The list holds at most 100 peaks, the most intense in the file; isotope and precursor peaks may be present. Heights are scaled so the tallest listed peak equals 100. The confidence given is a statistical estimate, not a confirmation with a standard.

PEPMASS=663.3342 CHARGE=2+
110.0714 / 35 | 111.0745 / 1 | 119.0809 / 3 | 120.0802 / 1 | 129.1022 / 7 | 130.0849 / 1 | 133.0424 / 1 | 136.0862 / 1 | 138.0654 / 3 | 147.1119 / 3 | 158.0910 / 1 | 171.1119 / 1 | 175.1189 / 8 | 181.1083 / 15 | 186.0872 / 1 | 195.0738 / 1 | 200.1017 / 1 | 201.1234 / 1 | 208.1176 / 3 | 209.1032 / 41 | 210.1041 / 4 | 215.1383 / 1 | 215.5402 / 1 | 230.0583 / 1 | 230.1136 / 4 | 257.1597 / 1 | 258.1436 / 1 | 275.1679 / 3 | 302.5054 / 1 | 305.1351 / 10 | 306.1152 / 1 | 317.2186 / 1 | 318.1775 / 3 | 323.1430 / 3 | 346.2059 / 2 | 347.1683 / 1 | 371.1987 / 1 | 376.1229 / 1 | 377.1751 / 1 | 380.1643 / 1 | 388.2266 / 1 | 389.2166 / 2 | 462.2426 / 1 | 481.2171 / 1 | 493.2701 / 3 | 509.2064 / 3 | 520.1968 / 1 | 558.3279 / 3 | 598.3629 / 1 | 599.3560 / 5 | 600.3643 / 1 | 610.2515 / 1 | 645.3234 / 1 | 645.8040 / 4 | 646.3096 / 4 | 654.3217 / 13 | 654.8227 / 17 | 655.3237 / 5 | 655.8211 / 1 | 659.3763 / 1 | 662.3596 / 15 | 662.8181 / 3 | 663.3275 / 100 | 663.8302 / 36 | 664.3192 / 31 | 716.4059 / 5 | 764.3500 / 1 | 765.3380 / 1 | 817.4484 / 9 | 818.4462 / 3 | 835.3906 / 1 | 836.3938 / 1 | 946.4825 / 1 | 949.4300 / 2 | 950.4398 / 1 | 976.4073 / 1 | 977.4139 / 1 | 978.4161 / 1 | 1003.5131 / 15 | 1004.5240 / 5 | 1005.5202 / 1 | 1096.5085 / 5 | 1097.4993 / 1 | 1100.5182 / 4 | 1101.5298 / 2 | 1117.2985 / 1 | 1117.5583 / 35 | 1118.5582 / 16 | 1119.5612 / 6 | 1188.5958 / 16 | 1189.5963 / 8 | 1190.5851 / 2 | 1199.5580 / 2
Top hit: HANGETGTGINVR
How sure: 99%
PTMs: none
Calculated mass: 1324.6484 Da
Precursor mass error: +4.1 ppm
From protein: T-complex protein 1 subunit delta (100118805, A0A7M7G3I7)
Location: 474-486
Organism: Nasonia vitripennis
Stretches of unproven order: G9-I10, N11-V12
Labelled peaks:
663.3275  precursor^2
209.1032  b2
663.8302  precursor^2+i
1117.5583  y11
110.0714  immonium H
654.8227  precursor-17^2
1118.5582  y11+i
1188.5958  y12
181.1083  a2
1003.5131  y10
654.3217  precursor-18^2
305.1351  b3-18
817.4484  y8
175.1189  y1
1189.5963  y12+i
1119.5612  y11+2i
716.4059  y7
655.3237  precursor-17^2+i
1004.5240  y10+i
1100.5182  y11-17
210.1041  b2+i
509.2064  b5
323.1430  b3
818.4462  y8+i
558.3279  y5
1101.5298  y11-17+i
257.1597  y2-17
946.4825  y9
659.3763  y6
388.2266  y3
1005.5202  y10+2i
171.1119  internal-GI
186.0872  internal-AN
610.2515  b6
380.1643  b4
655.8211  precursor-17^2+2i
158.0910  y1-17
111.0745  immonium H+i
306.1152  b3-17
371.1987  y3-17

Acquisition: Species: Nasonia vitripennis. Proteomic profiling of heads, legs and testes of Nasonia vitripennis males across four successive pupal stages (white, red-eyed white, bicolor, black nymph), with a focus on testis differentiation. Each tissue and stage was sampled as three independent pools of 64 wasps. The protein sample was treated with trypsin for digestion. Measurements were performed with Q Exactive HF as the instrument.